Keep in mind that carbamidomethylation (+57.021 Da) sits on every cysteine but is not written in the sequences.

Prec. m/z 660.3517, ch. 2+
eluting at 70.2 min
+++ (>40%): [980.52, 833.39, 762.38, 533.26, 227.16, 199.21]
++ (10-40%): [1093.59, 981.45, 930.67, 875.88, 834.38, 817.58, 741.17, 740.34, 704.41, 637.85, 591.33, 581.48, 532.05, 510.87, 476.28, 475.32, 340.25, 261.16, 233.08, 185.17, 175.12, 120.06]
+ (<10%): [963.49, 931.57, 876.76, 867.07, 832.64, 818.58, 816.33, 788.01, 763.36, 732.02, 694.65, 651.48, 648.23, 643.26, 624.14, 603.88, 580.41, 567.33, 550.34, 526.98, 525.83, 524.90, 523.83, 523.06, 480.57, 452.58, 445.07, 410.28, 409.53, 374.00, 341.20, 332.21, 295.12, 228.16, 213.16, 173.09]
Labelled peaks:
- 175.12: y1 +R
- 476.28: y4 +ETA
- 533.26: y5 +G
- 648.23: y6 +D
- 762.38: y7 +N
- 833.39: y8 +A
- 980.52: y9 +F
- 1093.59: y10 +L
- 603.88: y11^2+ +L
- 227.16: b2 +LL
- 340.25: b3 +L
- 816.33: y8-NH3
- 963.49: y9-NH3
- 199.21: a2
- 651.48: parent-H2O^2+
- 120.06: Imm-F
- 763.36: y7 isotope
- 834.38: y8 isotope
- 981.45: y9 isotope
Sequence: LLLFANDGETAR 99%
PTMs: none
Precursor error: +0.6 ppm
Protein: Insulinase family protein (N4G62_08800, A0ABU5LQB8)
Position in protein: 577-588

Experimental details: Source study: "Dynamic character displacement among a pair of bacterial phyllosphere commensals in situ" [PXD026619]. Organisms in this study: Rhizobium sp. Leaf68 and Sphingomonas sp. Leaf257. Digestion was done with trypsin. For these measurements the instrument was Orbitrap Fusion and fragmentation was done by HCD. The fragment scans are low resolution (about ±0.5 m/z).